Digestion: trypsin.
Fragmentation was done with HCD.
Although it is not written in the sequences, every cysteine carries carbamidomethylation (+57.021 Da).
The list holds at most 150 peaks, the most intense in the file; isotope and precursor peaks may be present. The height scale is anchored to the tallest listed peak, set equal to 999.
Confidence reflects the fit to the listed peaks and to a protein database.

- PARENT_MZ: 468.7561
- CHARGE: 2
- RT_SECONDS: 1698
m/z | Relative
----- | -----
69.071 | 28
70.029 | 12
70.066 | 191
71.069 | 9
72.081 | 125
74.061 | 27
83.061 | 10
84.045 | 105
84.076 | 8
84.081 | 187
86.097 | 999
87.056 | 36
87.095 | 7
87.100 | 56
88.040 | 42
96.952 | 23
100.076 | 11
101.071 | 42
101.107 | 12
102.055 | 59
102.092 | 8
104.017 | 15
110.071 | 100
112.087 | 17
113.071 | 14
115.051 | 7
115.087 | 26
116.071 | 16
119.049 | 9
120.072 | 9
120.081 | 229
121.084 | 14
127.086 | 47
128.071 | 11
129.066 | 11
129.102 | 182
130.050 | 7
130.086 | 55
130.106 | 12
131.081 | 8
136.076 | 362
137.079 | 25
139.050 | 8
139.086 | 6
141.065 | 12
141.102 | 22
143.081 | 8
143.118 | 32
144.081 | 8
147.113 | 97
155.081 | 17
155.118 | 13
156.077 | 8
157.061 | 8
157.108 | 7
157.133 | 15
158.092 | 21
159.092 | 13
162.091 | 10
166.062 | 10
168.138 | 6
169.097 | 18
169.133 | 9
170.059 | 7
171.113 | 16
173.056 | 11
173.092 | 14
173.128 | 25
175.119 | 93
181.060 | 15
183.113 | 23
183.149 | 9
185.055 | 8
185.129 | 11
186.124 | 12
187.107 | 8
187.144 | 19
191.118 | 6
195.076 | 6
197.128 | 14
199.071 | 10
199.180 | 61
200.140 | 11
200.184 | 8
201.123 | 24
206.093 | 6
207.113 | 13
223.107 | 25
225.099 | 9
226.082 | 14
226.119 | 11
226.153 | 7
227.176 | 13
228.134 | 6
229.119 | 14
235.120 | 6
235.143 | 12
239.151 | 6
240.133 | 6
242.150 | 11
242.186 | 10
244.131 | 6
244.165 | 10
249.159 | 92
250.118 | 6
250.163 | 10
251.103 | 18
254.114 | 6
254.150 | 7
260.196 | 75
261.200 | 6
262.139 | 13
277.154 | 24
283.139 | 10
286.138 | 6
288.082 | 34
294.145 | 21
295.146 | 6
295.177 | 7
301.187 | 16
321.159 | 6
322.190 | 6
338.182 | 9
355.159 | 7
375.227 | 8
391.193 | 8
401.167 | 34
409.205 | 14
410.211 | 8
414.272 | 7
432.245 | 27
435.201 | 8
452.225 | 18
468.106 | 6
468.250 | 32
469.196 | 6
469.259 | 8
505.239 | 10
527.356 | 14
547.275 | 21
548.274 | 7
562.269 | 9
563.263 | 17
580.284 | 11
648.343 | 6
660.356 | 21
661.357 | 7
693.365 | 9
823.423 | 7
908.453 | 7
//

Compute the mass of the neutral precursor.
It is 935.498 Da, since (m/z − 1.00728) × 2 gives that value.

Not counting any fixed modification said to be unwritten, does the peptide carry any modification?
No, none to report.

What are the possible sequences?
IYIDGDLK (98%)

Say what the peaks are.
immonium L/I 86.097
immonium Y 136.076
immonium K-NH3 84.081
y1-H2O 129.102
y1 147.113
a2 249.159
y2 260.196
immonium L/I isotope 87.100
y1-NH3 130.086
immonium D 88.040
int DGD 288.082
int IDGD 401.167
y4 432.245
immonium Y isotope 137.079
b2 277.154
int ID-CO 201.123
y5 547.275
y6 660.356
int ID 229.119
immonium K 101.107
y1-H2O isotope 130.106
int DG 173.056
a2 isotope 250.163
y2-H2O 242.186
y3 375.227
y6 isotope 661.357
y7 823.423
y5 isotope 548.274
y2 isotope 261.200
int IDG 286.138

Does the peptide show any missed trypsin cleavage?
Missed cleavages: none.

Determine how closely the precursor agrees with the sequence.
Referenced to the computed m/z of 468.7555, the error is +1.3 ppm.